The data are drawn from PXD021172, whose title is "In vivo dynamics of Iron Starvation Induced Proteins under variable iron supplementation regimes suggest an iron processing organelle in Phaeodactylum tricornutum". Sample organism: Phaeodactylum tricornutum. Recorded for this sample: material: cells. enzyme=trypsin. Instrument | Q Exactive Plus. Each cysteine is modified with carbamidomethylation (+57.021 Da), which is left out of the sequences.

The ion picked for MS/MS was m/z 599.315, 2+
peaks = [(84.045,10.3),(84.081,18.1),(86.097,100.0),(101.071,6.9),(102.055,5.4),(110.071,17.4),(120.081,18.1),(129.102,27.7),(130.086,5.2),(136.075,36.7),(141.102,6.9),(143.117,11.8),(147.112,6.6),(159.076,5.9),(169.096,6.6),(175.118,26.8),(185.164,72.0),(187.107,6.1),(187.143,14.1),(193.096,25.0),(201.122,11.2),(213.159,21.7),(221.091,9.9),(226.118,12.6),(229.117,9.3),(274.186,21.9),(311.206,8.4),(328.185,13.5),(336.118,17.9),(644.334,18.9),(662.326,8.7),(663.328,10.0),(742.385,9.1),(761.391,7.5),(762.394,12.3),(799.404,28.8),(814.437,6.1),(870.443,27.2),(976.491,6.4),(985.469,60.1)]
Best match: VLDAGGTFVYR (0.99)
Modifications: none
Calculated mass: 1196.6190 Da
Protein: SET domain-containing protein (PHATRDRAFT_42606, B7FNW8)
Protein positions: 266-276
Protein's organism: Phaeodactylum tricornutum
Order taken from the database: V1-L2, G6-Y10
Matched peaks:
86.097 → immonium L/I
120.081 → immonium F
136.075 → immonium Y
159.076 → internal GT
175.118 → y1
185.164 → a2
201.122 → internal LD-CO
213.159 → b2
229.117 → internal LD
328.185 → b3
742.385 → y6
799.404 → y7
870.443 → y8
985.469 → y9